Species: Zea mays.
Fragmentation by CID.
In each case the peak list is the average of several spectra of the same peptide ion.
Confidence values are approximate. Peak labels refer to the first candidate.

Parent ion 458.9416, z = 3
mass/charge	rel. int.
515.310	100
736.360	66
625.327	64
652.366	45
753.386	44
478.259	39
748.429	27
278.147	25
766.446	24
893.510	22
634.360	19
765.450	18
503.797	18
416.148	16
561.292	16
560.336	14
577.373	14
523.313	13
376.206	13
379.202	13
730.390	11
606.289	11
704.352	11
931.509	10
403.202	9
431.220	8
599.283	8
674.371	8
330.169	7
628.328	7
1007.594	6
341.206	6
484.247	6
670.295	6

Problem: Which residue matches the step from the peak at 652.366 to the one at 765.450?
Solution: Measured gap 113.084 versus residue mass 113.084: a match to leucine or isoleucine (L/I).

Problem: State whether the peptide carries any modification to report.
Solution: No, none.

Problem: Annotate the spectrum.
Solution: 515.310 y5; 652.366 y6 +H; 765.450 y7 +I; 893.510 y8 +Q; 503.797 y9^2+ +L; 560.336 y10^2+ +I; 634.360 y6-H2O; 748.429 y7-NH3; 379.202 internal-QIH; 523.313 internal-PAILQ

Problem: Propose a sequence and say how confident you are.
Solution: SPAILQIHPSALK
Match confidence: secure

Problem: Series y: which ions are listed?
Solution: y5, y6, y7, y8, y9 and y10.

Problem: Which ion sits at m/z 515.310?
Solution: That peak, m/z 515.310, is y5: the last 5 residues (PSALK), charge 1+.